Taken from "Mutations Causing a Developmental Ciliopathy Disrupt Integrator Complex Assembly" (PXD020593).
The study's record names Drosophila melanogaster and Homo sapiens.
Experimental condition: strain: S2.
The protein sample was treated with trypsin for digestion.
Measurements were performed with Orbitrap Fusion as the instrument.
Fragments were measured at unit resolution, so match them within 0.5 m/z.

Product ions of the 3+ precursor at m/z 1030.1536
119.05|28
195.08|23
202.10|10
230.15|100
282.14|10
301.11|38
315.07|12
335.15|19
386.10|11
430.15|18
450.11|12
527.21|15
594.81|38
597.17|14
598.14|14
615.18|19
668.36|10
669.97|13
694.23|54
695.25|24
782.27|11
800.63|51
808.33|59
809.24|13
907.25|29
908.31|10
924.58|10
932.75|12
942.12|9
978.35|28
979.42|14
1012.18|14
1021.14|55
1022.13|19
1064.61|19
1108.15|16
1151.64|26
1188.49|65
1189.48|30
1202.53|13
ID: TQAENAATSSSPGHQSTSSAPIAVNPFDSTK
Certainty: near certain
Mods: none | Elemental formula: C128H202N38O51 | Bonds covered: 16 of 30 | Order not shown by the fragments: T1-Q2, N5-A6, A7-T8, P12-A20, P21-I22, S29-K31
Peaks accounted for:
b2	230.15
y11	1188.49
y7	808.33
y20²⁺	1021.14
y6	694.23
y11²⁺	594.81
b3	301.11
y11 iso1	1189.48
y8	907.25
y9	978.35
y23²⁺	1151.64
y6 iso1	695.25
y3	335.15
y21²⁺	1064.61
b6	615.18
b4	430.15
y22²⁺	1108.15
b5-NH3	527.21
b6-NH3	598.14
y5	597.17
y9 iso1	979.42
b13 or y24²⁺	1202.53
y7 iso1	809.24
y4	450.11
a2	202.10
y8 iso1	908.31